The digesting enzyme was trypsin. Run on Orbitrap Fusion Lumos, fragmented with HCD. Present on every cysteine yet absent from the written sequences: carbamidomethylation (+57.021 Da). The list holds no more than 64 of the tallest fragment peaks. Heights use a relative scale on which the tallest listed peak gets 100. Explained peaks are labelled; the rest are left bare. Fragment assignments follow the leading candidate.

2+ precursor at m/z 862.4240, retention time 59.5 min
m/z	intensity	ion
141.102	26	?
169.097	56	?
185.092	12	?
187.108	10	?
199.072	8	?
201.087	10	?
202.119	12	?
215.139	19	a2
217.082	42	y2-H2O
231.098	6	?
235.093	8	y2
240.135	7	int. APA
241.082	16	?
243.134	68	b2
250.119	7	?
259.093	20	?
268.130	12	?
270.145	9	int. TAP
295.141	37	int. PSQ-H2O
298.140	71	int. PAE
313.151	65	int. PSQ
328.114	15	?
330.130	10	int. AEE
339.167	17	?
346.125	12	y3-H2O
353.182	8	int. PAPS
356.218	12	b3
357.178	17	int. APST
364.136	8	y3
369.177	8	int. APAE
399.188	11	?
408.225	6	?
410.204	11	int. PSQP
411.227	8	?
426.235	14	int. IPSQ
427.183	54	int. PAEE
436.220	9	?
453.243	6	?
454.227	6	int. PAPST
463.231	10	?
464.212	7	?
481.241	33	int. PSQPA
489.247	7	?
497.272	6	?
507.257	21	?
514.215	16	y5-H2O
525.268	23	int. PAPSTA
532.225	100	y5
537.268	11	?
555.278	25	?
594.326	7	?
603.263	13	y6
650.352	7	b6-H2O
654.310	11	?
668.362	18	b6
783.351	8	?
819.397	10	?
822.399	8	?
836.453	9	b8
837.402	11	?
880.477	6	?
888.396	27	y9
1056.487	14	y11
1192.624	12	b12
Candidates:
1. LEIPSQPAPSTAPAEES 0.99
PTMs: none | Elemental formula: C74H118N18O29 | Theoretical neutral mass: 1722.8312 Da | Precursor error: +1.3 ppm | Backbone bonds with an ion: 8 of 16 | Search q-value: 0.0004 | Peptide ends: one end was not made by the enzyme | Order taken from the database: L1-E2, P4-Q6, P7-A8, P9-T11, P13-A14, E16-S17